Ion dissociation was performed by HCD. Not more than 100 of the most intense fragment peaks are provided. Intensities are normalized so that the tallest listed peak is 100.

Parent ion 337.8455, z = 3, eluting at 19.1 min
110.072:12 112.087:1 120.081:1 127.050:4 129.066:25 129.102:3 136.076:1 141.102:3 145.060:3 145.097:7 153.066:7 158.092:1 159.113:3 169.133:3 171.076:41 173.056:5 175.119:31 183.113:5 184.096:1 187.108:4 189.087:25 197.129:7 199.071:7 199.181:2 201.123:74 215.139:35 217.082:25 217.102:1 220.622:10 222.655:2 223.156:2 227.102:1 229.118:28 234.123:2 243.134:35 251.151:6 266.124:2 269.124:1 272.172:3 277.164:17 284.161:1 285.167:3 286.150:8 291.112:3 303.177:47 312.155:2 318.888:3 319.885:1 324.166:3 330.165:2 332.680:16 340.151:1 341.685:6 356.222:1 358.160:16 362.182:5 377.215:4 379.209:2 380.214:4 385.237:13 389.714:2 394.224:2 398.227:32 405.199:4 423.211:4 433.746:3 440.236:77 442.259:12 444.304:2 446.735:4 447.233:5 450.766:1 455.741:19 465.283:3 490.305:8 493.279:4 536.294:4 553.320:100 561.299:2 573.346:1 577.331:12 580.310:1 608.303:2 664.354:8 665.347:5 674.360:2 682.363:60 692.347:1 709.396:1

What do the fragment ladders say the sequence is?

Precursor m/z 337.8455 at 3+ works out to 1010.515 Da neutral mass.

In the y series, reading runs from the C-terminus and begins at water plus a proton (19.018):
y1 175.119: +156.101 = R
y2 303.177: +128.058 = Q
y3 440.236: +137.059 = H
y4 553.320: +113.084 = L/I
y5 682.363: +129.043 = E
Between the last y ion and the whole peptide (MH+): 329.16 = a gap (residues unknown)

b ladder, starting at 1.007 for a proton, read from the N-terminus:
b2 217.082: +216.075 = possibly D + T, or E + S (order not shown)
b3 330.165: +113.083 = L/I

Reading, N- to C-terminus: <216.075>LELHQR (unresolved stretches are given as masses). L = Leu or Ile.

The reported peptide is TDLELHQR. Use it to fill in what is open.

Gap 216.075 -> TD (216.075)
Peptide mass: 1010.515 Da (calculated).

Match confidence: 99%
Peak identities:
175.119  y1
303.177  y2
440.236  y3
220.622  y3^2+
553.320  y4
277.164  y4^2+
682.363  y5
341.685  y5^2+
398.227  y6^2+
455.741  y7^2+
217.082  b2
330.165  b3
158.092  y1-17
285.167  y2-18
286.150  y2-17
423.211  y3-17
536.294  y4-17
664.354  y5-18
332.680  y5-18^2+
389.714  y6-17^2+
446.735  y7-18^2+
199.071  b2-18
312.155  b3-18
189.087  a2
201.123  internal DL-28
215.139  internal LE-28
223.156  internal LH-28
229.118  internal DL
243.134  internal LE
251.151  internal LH
266.124  internal HQ
340.151  internal DLE-18
358.160  internal DLE
379.209  internal LHQ
493.279  internal LELH
110.072  H immonium
112.087  R-17 immonium
447.233  y7-18^2+ M+1